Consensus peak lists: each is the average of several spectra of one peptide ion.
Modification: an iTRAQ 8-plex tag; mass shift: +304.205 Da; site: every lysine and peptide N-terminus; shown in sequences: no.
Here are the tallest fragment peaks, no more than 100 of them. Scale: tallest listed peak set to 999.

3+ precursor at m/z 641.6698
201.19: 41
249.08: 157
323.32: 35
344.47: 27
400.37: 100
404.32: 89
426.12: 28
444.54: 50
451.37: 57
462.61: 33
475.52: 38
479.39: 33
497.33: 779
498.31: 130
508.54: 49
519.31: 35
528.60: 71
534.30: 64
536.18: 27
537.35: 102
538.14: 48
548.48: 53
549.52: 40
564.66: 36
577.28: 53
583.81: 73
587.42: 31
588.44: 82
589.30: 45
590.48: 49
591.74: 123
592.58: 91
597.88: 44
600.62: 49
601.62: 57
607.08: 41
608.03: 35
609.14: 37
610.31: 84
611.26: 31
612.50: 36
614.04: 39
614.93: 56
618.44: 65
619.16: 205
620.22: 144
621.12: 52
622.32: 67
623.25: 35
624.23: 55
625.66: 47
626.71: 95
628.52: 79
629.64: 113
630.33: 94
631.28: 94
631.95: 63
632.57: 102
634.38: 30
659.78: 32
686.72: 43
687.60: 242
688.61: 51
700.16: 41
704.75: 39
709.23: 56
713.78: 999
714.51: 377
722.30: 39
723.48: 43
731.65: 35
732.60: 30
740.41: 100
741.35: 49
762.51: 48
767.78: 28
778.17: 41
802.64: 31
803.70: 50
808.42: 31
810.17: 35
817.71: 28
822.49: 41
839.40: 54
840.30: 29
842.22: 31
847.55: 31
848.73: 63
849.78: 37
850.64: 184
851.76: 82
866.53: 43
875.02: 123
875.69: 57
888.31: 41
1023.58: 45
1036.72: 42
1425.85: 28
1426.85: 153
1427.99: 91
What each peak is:
y4: 400.37
y5: 497.33
y10²⁺: 537.35
y11²⁺: 619.16
b1: 404.32
b2: 475.52
b3: 588.44
b4: 687.60
b5: 850.64
b8²⁺: 591.74
b10: 1426.85
b10²⁺: 713.78
b11²⁺: 762.51
b14²⁺: 875.02
y5-H2O: 479.39
y7-H2O: 723.48
y5 isotope: 498.31
b4 isotope: 688.61
b5 isotope: 851.76
b10 isotope: 1427.99
Ranked matches:
1) VALVYGQM[Oxidation]N[Deamidated]EPPGAR, 0.55
2) VALVYGQ[Deamidated]M[Oxidation]NEPPGAR, 0.40
Localization is not certain.
From protein: ATP synthase subunit beta, chloroplastic (atpB, P19366)
Location: 232-246
Species: Arabidopsis thaliana

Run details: Taxonomy: Arabidopsis thaliana. How were the ions fragmented? By CID. MS2 resolution: low (0.5 m/z tolerance).